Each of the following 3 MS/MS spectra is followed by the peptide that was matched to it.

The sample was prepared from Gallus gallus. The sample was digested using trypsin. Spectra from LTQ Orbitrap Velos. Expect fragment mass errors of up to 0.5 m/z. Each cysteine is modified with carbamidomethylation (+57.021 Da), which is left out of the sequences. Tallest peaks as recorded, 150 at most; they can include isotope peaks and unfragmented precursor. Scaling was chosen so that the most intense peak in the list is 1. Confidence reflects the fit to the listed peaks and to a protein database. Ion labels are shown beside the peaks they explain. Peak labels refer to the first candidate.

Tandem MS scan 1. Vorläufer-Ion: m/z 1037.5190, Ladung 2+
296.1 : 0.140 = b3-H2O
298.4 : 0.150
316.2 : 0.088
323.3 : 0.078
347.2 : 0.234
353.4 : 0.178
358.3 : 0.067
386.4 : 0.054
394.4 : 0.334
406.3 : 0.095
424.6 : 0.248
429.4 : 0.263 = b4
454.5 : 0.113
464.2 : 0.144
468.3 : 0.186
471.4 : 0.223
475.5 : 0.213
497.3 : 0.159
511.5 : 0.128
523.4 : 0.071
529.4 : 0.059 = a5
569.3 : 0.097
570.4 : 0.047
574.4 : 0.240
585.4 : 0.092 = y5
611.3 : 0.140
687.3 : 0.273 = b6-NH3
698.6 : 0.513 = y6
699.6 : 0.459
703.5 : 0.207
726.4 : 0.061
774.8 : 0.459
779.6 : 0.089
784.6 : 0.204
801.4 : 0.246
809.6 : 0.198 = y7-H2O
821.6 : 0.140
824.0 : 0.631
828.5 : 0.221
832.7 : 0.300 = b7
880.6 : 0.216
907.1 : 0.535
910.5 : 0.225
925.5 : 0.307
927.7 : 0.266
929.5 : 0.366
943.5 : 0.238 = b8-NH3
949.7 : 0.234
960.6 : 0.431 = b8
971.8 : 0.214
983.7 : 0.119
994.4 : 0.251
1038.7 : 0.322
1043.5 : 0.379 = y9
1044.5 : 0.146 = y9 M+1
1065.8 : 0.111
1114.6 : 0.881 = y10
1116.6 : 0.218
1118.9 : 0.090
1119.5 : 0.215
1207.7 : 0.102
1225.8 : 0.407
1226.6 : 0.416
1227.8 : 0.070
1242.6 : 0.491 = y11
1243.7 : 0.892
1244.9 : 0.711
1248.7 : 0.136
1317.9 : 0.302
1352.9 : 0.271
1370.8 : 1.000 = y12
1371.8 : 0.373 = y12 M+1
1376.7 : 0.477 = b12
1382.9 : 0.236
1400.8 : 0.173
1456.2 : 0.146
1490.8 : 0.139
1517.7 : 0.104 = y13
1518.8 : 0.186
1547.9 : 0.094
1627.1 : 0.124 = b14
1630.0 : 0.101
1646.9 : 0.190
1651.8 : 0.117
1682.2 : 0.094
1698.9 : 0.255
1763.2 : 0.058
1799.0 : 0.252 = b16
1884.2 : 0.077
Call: AKNDQFKQASEELHATTR - 99%
Error: -0.2 ppm | From protein: Marker of proliferation Ki-67 (MKI67, A0A8V0XI12) | Location: 1713-1730

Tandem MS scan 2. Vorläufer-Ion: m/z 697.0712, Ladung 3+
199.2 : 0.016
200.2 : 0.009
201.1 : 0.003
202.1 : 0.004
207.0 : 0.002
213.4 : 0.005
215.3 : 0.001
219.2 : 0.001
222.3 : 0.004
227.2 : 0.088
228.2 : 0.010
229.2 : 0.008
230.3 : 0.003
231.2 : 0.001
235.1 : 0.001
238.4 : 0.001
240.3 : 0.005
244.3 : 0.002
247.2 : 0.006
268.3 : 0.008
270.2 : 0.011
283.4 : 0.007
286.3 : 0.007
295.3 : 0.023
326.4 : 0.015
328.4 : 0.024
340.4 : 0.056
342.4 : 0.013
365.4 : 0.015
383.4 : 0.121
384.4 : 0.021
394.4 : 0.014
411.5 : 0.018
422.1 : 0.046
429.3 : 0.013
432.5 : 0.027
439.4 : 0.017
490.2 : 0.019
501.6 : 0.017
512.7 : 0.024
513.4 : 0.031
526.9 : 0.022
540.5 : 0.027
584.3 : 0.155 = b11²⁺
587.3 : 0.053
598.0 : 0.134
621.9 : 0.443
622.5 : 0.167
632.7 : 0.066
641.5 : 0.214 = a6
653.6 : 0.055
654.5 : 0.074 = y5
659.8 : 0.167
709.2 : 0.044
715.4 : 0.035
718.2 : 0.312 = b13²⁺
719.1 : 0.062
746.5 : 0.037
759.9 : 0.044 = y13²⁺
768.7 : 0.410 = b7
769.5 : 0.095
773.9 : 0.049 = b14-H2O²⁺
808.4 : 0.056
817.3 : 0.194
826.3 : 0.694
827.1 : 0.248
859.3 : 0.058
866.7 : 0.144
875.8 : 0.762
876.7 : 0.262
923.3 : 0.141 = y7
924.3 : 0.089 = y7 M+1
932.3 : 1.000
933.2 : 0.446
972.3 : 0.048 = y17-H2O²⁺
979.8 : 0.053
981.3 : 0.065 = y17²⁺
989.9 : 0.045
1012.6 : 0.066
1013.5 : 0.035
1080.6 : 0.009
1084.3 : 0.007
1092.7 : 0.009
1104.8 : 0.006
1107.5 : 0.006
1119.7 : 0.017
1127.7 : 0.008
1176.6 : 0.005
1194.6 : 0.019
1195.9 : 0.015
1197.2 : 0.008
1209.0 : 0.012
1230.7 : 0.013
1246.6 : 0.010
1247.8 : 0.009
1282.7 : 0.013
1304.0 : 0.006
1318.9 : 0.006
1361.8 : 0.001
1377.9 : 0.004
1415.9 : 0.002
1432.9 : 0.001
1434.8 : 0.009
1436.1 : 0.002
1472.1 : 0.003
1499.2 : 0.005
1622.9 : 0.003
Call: QRSLSPVTSPLLREPRPR - 90%
Error: +0.1 ppm | From protein: Putative RNA-binding protein 15B (RBM15B, A0A8V1A818) | Location: 292-309

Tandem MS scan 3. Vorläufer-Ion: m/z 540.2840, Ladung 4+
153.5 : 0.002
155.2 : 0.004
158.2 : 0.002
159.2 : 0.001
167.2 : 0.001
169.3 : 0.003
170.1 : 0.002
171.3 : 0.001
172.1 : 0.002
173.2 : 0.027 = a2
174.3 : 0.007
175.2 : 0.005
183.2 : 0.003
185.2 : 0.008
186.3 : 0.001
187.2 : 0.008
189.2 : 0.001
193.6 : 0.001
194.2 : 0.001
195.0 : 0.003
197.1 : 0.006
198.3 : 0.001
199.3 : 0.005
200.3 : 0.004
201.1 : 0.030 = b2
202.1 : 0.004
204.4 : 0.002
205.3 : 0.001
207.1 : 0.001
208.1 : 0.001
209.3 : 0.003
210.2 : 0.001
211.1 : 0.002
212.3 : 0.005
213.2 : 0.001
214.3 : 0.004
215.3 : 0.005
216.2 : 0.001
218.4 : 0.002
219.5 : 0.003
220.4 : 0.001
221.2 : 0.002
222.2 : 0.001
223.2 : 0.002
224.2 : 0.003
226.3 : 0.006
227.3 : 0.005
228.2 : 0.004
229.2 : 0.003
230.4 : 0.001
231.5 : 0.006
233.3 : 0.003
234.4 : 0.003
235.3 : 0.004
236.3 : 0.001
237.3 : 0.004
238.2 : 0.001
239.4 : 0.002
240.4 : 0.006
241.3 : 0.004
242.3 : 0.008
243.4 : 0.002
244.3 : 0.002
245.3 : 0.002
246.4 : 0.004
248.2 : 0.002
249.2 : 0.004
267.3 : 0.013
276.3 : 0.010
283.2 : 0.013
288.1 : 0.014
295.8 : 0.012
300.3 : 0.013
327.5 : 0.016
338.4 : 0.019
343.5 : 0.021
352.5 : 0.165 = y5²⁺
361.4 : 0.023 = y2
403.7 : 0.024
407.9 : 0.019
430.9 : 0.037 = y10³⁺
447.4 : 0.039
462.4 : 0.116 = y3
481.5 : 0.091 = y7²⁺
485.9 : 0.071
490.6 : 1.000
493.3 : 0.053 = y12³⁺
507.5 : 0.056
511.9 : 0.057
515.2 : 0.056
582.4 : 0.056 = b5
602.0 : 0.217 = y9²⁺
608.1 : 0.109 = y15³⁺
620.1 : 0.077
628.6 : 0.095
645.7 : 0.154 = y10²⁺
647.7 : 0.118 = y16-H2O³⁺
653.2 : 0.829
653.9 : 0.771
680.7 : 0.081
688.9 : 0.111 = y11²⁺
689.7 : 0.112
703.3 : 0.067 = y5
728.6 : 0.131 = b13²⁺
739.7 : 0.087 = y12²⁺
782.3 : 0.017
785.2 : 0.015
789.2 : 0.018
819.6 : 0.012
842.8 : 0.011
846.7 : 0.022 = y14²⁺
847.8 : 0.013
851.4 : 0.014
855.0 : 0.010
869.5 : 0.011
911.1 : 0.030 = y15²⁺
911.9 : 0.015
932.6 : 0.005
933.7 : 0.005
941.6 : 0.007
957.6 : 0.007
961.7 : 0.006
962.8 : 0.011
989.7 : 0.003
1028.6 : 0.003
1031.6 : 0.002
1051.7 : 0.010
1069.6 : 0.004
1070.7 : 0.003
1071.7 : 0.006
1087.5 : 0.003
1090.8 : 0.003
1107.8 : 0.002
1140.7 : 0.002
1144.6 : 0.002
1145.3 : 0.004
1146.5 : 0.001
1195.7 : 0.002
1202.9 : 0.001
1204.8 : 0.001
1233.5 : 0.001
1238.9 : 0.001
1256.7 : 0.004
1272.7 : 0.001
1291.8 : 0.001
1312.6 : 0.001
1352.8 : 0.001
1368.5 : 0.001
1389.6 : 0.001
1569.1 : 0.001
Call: TVHEDVTSSLKEEIKTWR - 99%
Error: +0.1 ppm | From protein: Hyaluronan mediated motility receptor (HMMR, A0A8V0YBZ2) | Location: 578-595